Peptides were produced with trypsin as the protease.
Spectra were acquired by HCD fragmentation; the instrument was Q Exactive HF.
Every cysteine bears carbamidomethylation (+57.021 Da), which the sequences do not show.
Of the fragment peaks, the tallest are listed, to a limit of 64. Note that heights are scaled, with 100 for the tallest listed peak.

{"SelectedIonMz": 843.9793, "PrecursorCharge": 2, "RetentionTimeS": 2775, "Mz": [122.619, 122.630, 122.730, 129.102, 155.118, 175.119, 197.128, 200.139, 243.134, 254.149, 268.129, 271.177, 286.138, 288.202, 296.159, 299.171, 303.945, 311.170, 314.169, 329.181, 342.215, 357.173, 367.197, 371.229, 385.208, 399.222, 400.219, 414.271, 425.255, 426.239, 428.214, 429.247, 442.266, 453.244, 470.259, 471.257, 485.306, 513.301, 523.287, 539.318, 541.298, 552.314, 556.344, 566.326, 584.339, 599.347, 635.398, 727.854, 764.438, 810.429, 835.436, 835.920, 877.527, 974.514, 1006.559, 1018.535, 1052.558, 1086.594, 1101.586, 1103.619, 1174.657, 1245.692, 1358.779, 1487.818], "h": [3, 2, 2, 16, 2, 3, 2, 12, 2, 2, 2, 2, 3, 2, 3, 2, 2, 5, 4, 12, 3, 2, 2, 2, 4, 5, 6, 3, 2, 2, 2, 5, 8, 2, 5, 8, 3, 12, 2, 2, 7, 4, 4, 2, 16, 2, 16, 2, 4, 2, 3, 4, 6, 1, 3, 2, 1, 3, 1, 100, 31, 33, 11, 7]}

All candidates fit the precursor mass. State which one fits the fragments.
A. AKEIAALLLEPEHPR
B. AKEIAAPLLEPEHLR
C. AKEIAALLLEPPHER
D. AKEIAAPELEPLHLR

Answer D: AKEIAAPELEPLHLR. Matched b and y ions per candidate: 12 for A, 15 for B, 12 for C and 19 for D.

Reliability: 0.99
Peaks accounted for:
  175.119 y1 +R
  288.202 y2 +L
  635.398 y5 +PLH
  764.438 y6 +E
  877.527 y7 +L
  1006.559 y8 +E
  1103.619 y9 +P
  552.314 y9++
  1174.657 y10 +A
  1245.692 y11 +A
  1358.779 y12 +I
  1487.818 y13 +E
  200.139 b2 +AK
  329.181 b3 +E
  442.266 b4 +I
  513.301 b5 +A
  584.339 b6 +A
  810.429 b8 +PE
  1052.558 b10 +LE
  271.177 y2-NH3
  1086.594 y9-NH3
  311.170 b3-H2O
  566.326 b6-H2O
  414.271 a4
  485.306 a5
  556.344 a6
  243.134 int(EI)
  296.159 int(EIA-H2O)
  314.169 int(EIA)
  371.229 int(KEI)
  385.208 int(EIAA)